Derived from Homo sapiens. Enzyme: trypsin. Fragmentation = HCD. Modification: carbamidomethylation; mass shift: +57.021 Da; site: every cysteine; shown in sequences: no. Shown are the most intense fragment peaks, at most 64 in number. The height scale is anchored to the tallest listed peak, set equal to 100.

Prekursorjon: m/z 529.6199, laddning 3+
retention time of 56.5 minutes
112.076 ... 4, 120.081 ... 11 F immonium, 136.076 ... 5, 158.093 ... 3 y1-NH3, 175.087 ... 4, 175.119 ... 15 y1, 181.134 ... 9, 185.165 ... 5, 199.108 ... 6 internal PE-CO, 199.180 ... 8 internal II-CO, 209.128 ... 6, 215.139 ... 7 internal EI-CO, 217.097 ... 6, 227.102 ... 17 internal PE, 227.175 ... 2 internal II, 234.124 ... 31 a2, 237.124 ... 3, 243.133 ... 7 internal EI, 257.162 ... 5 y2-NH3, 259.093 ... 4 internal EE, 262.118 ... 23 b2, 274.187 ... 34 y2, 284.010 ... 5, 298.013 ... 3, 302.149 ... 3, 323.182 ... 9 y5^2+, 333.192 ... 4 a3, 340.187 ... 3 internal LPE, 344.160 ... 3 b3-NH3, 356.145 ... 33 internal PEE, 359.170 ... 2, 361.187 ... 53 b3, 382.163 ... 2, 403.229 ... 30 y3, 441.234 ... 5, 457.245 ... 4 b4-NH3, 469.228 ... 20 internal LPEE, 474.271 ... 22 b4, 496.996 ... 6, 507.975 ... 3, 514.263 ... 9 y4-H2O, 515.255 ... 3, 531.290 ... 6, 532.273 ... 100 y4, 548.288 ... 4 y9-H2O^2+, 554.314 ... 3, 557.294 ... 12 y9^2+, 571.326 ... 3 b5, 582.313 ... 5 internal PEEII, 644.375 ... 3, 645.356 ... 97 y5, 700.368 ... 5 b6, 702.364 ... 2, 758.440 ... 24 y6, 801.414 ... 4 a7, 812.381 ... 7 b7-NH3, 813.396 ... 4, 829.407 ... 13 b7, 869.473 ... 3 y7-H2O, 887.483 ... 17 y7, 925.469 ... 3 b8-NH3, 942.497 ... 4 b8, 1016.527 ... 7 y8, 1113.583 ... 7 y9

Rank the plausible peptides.
NFVLPEEIIQ(deam)EVR
Estimated confidence: almost certain, 99%

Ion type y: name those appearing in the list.
y1, y2, y3, y4, y5, y6, y7, y8 and y9.